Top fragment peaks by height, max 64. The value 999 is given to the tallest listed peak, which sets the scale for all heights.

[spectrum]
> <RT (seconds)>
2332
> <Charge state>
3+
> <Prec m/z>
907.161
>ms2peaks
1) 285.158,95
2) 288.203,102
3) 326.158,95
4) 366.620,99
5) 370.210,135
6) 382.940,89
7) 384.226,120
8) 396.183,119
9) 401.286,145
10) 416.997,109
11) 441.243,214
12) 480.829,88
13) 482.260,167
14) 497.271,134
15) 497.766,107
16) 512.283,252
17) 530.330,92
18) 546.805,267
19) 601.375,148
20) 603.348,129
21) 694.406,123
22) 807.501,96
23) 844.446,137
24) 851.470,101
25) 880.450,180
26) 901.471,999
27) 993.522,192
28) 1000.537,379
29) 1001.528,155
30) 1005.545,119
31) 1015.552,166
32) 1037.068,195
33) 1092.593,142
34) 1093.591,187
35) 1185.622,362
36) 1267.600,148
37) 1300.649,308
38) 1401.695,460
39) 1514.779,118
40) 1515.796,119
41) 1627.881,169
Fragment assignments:
285.158 internal GQV
288.203 y(2)
370.210 b(4)
401.286 y(3)
441.243 b(5)
482.260 internal PDGVI
512.283 b(6)
530.330 y(4)
844.446 y(7)
880.450 b(10)
901.471 y(8)
993.522 b(11)
1000.537 y(9)
1092.593 b(12)
1093.591 b(12) isotope
1185.622 y(11)
1300.649 y(12)
1401.695 y(13)
1514.779 y(14)
1627.881 y(15)
What it could be: {"AAVQAAPDGVIVLLTDGQVGNEAEILR": 0.99}
Modifications: none
Elemental formula: C118H199N33O40
Calculated mass: 2718.4552 Da
Matched intensity: 64%
Bond coverage: 16 of 26
Protein's organism: Myxococcus xanthus
Neutral mass: 2718.461 Da

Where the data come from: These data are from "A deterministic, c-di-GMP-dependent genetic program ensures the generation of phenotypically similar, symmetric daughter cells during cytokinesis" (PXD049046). The specimen is from Myxococcus xanthus. Conditions of this sample: material: cells; treatment: biotin 100 µM and cephalexin 35 µg/ml; time: 4 h; medium: 1% CTT liquid medium; extract: streptavidin enrichment of biotinylated proteins, on-bead tryptic digest. Proteins were subjected to digestion with trypsin. Data were collected with HCD fragmentation on Orbitrap Exploris 480.